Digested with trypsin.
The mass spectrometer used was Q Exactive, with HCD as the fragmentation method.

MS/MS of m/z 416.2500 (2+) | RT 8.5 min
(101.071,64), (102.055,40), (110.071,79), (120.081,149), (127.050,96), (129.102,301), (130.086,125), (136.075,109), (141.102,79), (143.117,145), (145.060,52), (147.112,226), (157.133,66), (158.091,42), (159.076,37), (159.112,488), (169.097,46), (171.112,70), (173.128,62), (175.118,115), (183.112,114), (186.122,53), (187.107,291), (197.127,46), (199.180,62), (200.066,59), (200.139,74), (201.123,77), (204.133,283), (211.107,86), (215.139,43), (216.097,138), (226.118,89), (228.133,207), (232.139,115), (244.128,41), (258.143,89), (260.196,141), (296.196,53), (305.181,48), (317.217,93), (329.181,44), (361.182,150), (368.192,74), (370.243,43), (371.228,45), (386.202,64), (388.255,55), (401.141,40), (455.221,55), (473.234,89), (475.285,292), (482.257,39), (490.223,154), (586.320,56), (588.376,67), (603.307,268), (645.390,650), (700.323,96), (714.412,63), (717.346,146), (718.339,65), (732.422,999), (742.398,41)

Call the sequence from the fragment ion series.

The precursor is at m/z 416.2500, its charge is 2+, and its neutral mass is 830.485 Da.

From the C-terminus, the y series, with water plus one proton (19.018) as its origin:
y1 147.112: +128.094 = K
y2 260.196: +113.084 = L/I
y3 388.255: +128.059 = Q
y4 475.285: +87.030 = S
y6 645.390: +170.105 = a gap, perhaps A + V, or G + L/I
y7 732.422: +87.032 = S
Difference between MH+ and the last y ion: 99.07 = V

b series, reading in from the N-terminus, initial value a proton (1.007):
b2 187.107: +186.100 = a gap, perhaps S + V
b3 244.128: +57.021 = G

Across the two ladders, b 244.128 to the complement of y 475.285: 113.09 = L/I

The spectrum is assigned to VSGLSQIK, calculated mass 830.486 Da. Caveat: nothing in these steps tells L from I.

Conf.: 0.99
Identified fragments:
ion	m/z
imm. Q	101.071
int. SG-H2O	127.050
y1-H2O	129.102
y1-NH3	130.086
int. GL-CO	143.117
int. SG	145.060
y1	147.112
a2	159.112
b2-H2O	169.097
int. GL	171.112
int. LS-CO	173.128
int. LS-H2O	183.112
b2	187.107
int. LS	201.123
int. SQ	216.097
b3-H2O	226.118
b3	244.128
int. SGL	258.143
y2	260.196
int. LSQ	329.181
y3-H2O	370.243
y3-NH3	371.228
int. GLSQ	386.202
y3	388.255
y4	475.285
y6	645.390
y7-H2O	714.412
y7	732.422